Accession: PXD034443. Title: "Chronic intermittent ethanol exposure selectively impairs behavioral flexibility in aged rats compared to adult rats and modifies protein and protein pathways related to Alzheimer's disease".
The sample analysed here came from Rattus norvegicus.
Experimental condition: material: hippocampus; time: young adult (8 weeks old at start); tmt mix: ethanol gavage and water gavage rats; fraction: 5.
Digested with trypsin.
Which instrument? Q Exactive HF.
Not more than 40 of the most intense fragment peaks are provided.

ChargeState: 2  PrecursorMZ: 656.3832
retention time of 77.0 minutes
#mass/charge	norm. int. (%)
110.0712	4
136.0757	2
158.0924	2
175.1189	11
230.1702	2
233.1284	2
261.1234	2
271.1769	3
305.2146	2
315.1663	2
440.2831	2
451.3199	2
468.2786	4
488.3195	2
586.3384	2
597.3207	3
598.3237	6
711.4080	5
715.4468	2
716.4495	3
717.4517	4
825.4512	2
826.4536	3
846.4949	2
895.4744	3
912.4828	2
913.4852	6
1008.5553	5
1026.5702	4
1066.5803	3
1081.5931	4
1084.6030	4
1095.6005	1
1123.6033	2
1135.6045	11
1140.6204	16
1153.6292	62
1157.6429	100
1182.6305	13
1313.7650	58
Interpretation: [TMTpro]-YEINSLIR
Confidence: 90%
Mods: a TMTpro tag on the N-terminus
Elemental formula: C53[13C]7H99N13[15N]2O17
Calculated monoisotopic mass: 1310.7519 Da
Explained intensity: 9%
Backbone bonds with an ion: 4 of 7
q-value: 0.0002
Measured neutral mass: 1310.752 Da
Identified fragments: 136.0757 (immonium Y) | 158.0924 (y1-NH3) | 175.1189 (y1) | 271.1769 (y2-NH3) | 305.2146 (whole tag) | 440.2831 (a1) | 468.2786 (b1) | 488.3195 (y4) | 597.3207 (b2) | 715.4468 (y6)